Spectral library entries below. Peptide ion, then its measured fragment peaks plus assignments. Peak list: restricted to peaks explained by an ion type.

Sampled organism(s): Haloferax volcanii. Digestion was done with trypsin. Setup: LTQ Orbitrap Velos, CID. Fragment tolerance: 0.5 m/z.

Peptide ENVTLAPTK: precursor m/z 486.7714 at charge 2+
226.1 | 26 b2-H2O
227.2 | 46 b2-NH3
244.1 | 32 b2
343.2 | 36 b3
345.2 | 311 y3
398.2 | 21 y4-H2O
416.2 | 1000 y4
426.2 | 207 b4-H2O
477.6 | 201 precursor-H2O++
529.4 | 233 y5
539.3 | 223 b5-H2O
557.4 | 26 b5
610.3 | 224 b6-H2O
611.2 | 21 b6-H2O 13C
628.3 | 20 b6
630.4 | 349 y6
729.5 | 80 y7
Assignment confidence: near certain, 99%

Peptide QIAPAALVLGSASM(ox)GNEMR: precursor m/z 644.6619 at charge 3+
306.2 | 260 y2
439.3 | 264 b9++
584.7 | 380 y11++
606.3 | 583 y5
665.4 | 321 b7
726.4 | 570 y14++
753.4 | 304 y6
764.3 | 482 b8
810.5 | 479 y16++
813.9 | 612 b17++
840.3 | 1000 y7
1055.5 | 273 y10
Assignment confidence: near certain, 99%

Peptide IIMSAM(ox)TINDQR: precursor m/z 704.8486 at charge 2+
303.1 | 235 y2
401.2 | 118 y3-NH3
417.2 | 120 a4
418.2 | 134 y3
445.3 | 97 b4
532.3 | 700 y4
533.4 | 136 y4 13C
582.9 | 447 y10-H2O++
591.9 | 1000 y10++
645.4 | 387 y5
646.2 | 129 y5 13C
648.4 | 109 y11++
663.3 | 315 b6
696.0 | 514 precursor-H2O++
746.5 | 661 y6
747.5 | 174 y6 13C
764.5 | 125 b7
859.4 | 262 b8-H2O
860.4 | 113 b8-H2O 13C
877.5 | 802 b8
878.5 | 236 b8 13C
893.5 | 265 y7
894.5 | 124 y7 13C
964.5 | 203 y8
1051.5 | 391 y9
1052.6 | 111 y9 13C
1164.5 | 114 y10-H2O
1182.6 | 300 y10
Assignment confidence: near certain, 98%

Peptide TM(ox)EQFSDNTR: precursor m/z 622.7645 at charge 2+
249.1 | 154 b2
276.2 | 44 y2
378.2 | 86 b3
390.2 | 125 y3
505.3 | 167 y4
506.2 | 213 b4
507.3 | 48 b4 13C
572.3 | 64 y9++
592.3 | 554 y5
593.3 | 156 y5 13C
614.0 | 1000 precursor-H2O++
653.2 | 152 b5
654.4 | 62 b5 13C
739.4 | 553 y6
740.4 | 195 b6
850.5 | 48 y7-NH3
867.4 | 214 y7
868.5 | 110 y7 13C
978.5 | 60 y8-H2O
996.5 | 805 y8
997.5 | 328 y8 13C
Assignment confidence: near certain, 99%

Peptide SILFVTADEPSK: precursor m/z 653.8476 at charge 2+
201.1 | 63 b2
314.2 | 165 b3
331.2 | 166 y3
433.4 | 59 a4
443.3 | 113 b4-H2O
460.3 | 239 y4
461.3 | 154 b4
532.4 | 72 a5
542.3 | 249 b5-H2O
553.7 | 279 y10++
560.3 | 259 b5
575.3 | 257 y5
643.4 | 122 b6-H2O
644.6 | 202 precursor-H2O++
646.3 | 209 y6
714.3 | 99 b7-H2O
729.3 | 40 y7-H2O
732.4 | 96 b7
747.4 | 1000 y7
748.4 | 42 y7 13C
846.5 | 750 y8
958.5 | 93 b9-H2O
976.6 | 166 b9
993.5 | 551 y9
994.6 | 67 y9 13C
1106.6 | 449 y10
1107.6 | 67 y10 13C
1160.6 | 48 b11
Assignment confidence: near certain, 99%